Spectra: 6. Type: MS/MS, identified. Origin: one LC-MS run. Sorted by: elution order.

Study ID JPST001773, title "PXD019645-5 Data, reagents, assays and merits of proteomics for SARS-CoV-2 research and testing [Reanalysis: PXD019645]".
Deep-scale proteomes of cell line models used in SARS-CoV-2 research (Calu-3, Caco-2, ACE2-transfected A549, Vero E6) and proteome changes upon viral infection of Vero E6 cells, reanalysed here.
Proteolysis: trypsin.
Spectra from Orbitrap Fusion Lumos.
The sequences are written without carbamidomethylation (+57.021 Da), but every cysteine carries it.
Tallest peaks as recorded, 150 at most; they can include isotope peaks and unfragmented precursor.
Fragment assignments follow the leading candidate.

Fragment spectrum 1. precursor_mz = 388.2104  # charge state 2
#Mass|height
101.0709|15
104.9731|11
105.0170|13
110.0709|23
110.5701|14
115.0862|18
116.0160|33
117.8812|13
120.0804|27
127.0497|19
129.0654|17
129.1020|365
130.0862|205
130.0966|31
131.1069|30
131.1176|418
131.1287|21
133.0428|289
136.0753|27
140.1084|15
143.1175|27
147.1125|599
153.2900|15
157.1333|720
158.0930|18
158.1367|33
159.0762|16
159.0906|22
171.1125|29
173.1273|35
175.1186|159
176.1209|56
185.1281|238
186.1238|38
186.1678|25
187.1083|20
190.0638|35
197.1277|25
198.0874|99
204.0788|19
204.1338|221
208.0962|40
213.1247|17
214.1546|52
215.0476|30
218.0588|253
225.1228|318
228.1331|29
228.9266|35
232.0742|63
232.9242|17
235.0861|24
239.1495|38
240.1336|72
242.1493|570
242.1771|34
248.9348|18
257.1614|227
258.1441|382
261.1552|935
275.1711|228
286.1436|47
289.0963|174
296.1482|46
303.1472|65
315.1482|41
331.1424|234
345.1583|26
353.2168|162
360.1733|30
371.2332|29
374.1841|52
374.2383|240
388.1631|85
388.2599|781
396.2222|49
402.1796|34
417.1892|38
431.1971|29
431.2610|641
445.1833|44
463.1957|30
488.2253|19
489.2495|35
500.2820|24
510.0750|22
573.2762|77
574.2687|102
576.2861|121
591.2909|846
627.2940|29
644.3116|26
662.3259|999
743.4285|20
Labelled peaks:
662.3259 y7
261.1552 y3
591.2909 y6
157.1333 a2
431.2610 y5
147.1125 y1
129.1020 y1-H2O
133.0428 immonium C(cam)
218.0588 int(CG)
374.2383 y4
185.1281 b2
331.1424 int(CGL)
204.1338 y2
130.0862 y1-NH3
289.0963 int(ACG)
574.2687 y6-NH3
388.1631 int(CGLG)
232.0742 int(AC)
374.1841 a4
296.1482 y6^2
186.1238 y2-H2O
190.0638 int(CG-CO)
402.1796 b4
158.1367 a2 13C
228.1331 int(GLG)
171.1125 int(GL)
143.1175 int(GL-CO)
345.1583 b3
187.1083 y2-NH3
204.0788 int(AC-CO)
Match: LACGLGGK (99%)

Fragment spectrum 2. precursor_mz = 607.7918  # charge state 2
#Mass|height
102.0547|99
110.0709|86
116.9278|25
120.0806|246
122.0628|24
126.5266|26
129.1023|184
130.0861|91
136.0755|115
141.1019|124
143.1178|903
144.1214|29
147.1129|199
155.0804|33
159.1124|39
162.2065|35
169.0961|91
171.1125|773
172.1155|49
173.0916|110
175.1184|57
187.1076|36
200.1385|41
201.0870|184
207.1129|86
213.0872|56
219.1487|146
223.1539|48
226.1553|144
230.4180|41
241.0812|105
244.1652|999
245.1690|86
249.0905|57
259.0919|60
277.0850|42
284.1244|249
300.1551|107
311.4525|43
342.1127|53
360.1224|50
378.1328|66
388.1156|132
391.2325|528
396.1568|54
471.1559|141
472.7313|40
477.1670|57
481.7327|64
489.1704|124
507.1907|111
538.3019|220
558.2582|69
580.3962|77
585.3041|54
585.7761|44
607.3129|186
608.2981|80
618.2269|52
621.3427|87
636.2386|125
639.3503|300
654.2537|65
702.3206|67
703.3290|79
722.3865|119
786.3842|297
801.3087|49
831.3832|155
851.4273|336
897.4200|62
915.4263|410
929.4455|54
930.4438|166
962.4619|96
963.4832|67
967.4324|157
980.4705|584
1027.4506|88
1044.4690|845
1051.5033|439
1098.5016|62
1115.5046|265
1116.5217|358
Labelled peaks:
244.1652 y2
143.1178 a2
1044.4690 y8
171.1125 b2
980.4705 y8-CH4SO
391.2325 y3
1051.5033 y9-CH4SO
915.4263 y7
851.4273 y7-CH4SO
639.3503 y5
786.3842 y6
1115.5046 y9
120.0806 immonium F
538.3019 y4
147.1129 y1
201.0870 int(AE)
129.1023 y1-H2O
226.1553 y2-H2O
722.3865 y6-CH4SO
173.0916 int(AE-CO)
300.1551 b3
241.0812 int(EE-H2O)
102.0547 immonium E
130.0861 y1-NH3
1027.4506 y8-NH3
621.3427 y5-H2O
245.1690 y2 13C
558.2582 y9^2
378.1328 int(EM[Oxidation]T)
897.4200 y7-H2O
259.0919 int(EE)
249.0905 int(M[Oxidation]T)
477.1670 int(AEEM[Oxidation])
396.1568 int(M[Oxidation]TF)
360.1224 int(EM[Oxidation]T-H2O)
172.1155 b2 13C
277.0850 int(EM[Oxidation])
144.1214 a2 13C
Match: VAEEM[Oxidation]TFFPK (99%)

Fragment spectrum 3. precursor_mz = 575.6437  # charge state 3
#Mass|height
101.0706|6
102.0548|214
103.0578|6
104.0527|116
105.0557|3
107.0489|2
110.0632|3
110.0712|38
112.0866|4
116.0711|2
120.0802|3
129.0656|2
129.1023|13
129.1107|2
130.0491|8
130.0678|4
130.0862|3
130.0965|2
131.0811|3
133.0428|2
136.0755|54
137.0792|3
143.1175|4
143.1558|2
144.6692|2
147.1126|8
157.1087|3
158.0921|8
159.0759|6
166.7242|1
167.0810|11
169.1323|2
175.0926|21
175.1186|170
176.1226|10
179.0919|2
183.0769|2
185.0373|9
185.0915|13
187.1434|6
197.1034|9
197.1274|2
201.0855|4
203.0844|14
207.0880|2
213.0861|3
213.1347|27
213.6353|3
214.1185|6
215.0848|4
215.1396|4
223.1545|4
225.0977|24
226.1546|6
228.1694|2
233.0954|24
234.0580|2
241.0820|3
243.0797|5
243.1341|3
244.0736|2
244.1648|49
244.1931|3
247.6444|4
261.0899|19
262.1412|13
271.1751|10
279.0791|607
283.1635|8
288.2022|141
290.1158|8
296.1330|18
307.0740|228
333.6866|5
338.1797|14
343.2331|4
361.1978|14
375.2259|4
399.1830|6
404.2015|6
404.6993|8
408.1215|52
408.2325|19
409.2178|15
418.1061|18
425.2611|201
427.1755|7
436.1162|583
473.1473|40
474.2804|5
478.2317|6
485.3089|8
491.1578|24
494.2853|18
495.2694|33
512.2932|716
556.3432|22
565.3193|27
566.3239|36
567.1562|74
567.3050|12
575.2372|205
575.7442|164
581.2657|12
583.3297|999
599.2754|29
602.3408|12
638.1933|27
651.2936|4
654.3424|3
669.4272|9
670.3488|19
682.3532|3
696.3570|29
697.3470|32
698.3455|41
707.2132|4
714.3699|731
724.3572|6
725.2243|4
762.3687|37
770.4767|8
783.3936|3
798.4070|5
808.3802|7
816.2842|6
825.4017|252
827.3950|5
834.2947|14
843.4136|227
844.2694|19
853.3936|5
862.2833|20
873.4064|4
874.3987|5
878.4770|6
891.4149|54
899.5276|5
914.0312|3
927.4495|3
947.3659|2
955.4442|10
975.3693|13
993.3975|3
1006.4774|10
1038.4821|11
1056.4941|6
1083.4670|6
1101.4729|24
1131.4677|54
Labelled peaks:
102.0548 immonium E
244.1648 y2
698.3455 b6
599.2754 b5
556.3432 y6
670.3488 a6
129.1023 y1-H2O
581.2657 b5-H2O
1038.4821 b9-H2O
955.4442 b8
669.4272 y7
147.1126 y1
485.3089 y5
404.6993 b7-H2O^2
770.4767 y8
226.1546 y2-H2O
103.0578 immonium E 13C
1056.4941 b9
101.0706 immonium Q
343.2331 y3
112.0866 immonium R-NH3
130.0862 y1-NH3
927.4495 a8
129.1107 a1
Match: RPEESVQETLAAAVPK (90%)

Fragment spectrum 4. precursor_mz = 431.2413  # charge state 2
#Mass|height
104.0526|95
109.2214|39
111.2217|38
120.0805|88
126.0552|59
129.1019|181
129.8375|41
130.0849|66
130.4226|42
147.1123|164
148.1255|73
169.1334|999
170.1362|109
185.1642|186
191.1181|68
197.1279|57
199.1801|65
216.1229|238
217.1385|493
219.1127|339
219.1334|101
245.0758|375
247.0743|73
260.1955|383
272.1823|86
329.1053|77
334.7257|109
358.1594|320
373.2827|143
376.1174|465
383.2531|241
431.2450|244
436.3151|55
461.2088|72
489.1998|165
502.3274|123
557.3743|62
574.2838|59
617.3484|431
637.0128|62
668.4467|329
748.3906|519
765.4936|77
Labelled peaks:
748.3906 y6
217.1385 a2
376.1174 int(MDE)
617.3484 y5
260.1955 y2
358.1594 int(DEI)
129.1019 y1-H2O
489.1998 b4
147.1123 y1
373.2827 y3
502.3274 y4
104.0526 immonium M
130.0849 y1-NH3
Match: LMDEILK (99%)

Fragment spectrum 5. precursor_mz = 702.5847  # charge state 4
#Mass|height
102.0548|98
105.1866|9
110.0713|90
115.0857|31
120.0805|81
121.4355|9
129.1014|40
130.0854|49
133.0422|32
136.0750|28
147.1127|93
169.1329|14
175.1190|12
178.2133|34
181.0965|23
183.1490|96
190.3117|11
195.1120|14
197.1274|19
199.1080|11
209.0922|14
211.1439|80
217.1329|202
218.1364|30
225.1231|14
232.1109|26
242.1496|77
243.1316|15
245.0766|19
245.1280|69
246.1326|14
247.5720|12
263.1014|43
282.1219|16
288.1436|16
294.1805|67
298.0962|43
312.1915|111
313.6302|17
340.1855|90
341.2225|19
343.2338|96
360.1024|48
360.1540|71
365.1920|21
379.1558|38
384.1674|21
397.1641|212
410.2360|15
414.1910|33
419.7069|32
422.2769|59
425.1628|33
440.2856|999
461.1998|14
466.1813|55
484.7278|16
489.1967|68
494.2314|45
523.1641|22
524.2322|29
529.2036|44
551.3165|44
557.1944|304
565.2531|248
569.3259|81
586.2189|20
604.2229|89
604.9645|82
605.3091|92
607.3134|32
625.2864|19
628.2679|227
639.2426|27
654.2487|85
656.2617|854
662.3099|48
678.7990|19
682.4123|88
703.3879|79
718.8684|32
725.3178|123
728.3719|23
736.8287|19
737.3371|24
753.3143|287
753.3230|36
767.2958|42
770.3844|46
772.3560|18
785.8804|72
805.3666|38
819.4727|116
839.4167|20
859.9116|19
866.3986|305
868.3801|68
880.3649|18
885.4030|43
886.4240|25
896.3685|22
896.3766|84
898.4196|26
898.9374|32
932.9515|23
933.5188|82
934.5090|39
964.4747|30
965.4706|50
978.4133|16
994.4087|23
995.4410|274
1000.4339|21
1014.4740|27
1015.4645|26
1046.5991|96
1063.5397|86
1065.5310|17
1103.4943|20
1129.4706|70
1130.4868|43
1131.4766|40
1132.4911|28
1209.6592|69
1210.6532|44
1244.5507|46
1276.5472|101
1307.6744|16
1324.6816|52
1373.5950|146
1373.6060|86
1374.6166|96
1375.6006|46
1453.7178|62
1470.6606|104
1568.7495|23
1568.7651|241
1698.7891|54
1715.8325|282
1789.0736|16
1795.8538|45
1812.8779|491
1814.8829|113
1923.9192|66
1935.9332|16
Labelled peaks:
440.2856 y4
656.2617 b5
1812.8779 y15
866.3986 b7
557.1944 b4
753.3143 b6
1715.8325 y14
995.4410 b8
1568.7651 y13
628.2679 a5
397.1641 b3
217.1329 int(PF-CO)
725.3178 a6
819.4727 y7
102.0548 immonium E
343.2338 y3
183.1490 int(PL-CO)
1046.5991 y9
147.1127 y1
110.0713 immonium H
340.1855 int(PLE)
604.2229 int(PFDED)
682.4123 y6
604.9645 y15^3
933.5188 y8
120.0805 immonium F
569.3259 y5
211.1439 int(PL)
360.1540 int(PFD)
245.1280 int(PF)
1209.6592 y10
489.1967 int(EPFD)
294.1805 int(PPV)
1923.9192 y16-H2O
1453.7178 y12
422.2769 y4-H2O
1698.7891 y14-NH3
1324.6816 y11
130.0854 y1-NH3
360.1024 int(DED)
1795.8538 y15-NH3
494.2314 int(NHLE)
551.3165 y5-H2O
1210.6532 y10 13C
529.2036 a4
263.1014 int(FD)
298.0962 int(HC)
129.1014 y1-H2O
379.1558 b3-H2O
133.0422 a1
218.1364 int(PF-CO) 13C
136.0750 immonium Y
232.1109 a2
898.4196 y15-NH3^2
523.1641 int(DEDY)
365.1920 int(LNH)
197.1274 int(VP)
245.0766 int(DE)
1307.6744 y11-NH3
410.2360 y7^2
243.1316 int(LE)
246.1326 int(PF) 13C
225.1231 int(LE-H2O)
169.1329 int(VP-CO)
195.1120 int(PP)
Match: CVHCVPLEPFDEDYLNHLEPPVK (99%)

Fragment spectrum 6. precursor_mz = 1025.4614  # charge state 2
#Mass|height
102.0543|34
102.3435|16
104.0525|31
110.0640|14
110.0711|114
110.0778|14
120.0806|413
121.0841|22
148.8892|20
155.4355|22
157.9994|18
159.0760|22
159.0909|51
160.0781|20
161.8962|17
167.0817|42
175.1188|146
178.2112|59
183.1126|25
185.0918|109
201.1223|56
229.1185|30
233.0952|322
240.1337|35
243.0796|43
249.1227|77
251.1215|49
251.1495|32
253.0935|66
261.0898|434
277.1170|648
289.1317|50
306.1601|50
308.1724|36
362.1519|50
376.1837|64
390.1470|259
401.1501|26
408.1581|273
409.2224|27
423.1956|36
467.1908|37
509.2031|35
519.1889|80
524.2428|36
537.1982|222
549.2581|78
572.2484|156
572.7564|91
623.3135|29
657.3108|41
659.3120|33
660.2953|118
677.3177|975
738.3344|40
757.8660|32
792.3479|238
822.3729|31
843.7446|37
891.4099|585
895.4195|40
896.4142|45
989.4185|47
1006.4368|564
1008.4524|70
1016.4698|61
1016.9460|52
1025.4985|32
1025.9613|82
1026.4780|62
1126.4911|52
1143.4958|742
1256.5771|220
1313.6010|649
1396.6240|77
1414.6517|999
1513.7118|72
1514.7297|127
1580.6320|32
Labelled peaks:
1414.6517 y12
677.3177 y5
1143.4958 y9
1313.6010 y11
277.1170 int(FE)
891.4099 y7
1006.4368 y8
261.0898 b2
120.0806 immonium F
233.0952 a2
408.1581 b3
390.1470 b3-H2O
792.3479 y6
537.1982 b4
1256.5771 y10
572.2484 y9^2
175.1188 y1
660.2953 y5-NH3
110.0711 immonium H
519.1889 b4-H2O
549.2581 y4
249.1227 int(FE-CO)
1396.6240 y12-H2O
1513.7118 y13
253.0935 int(HD)
376.1837 int(FEV)
201.1223 int(VT)
1016.9460 parent-NH3^2
159.0909 immonium W
306.1601 y2
289.1317 y2-NH3
989.4185 y8-NH3
243.0796 b2-H2O
657.3108 y11^2
895.4195 y15^2
467.1908 int(HDVD)
308.1724 int(GLH)
423.1956 int(GLHD)
509.2031 a4
102.0543 a1
251.1495 int(LH)
104.0525 immonium M
229.1185 int(EV)
183.1126 int(VT-H2O)
121.0841 immonium F 13C
159.0760 int(TG)
Match: EMFEVTGLHDVDQGWMR (99%)